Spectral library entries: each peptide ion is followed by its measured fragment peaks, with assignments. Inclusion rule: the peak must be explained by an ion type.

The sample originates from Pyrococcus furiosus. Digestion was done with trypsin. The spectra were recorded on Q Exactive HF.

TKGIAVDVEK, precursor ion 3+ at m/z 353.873
129.102,100 "y1-H2O";
130.088,44 "y1-NH3";
147.113,74 "y1";
230.150,15 "b2";
276.155,68 "y2";
370.244,22 "int KGIA";
372.260,19 "a4";
375.224,31 "y3";
400.255,16 "b4";
443.297,21 "a5";
471.292,55 "b5";
490.249,95 "y4";
589.317,19 "y5"
Chance of being right: 99%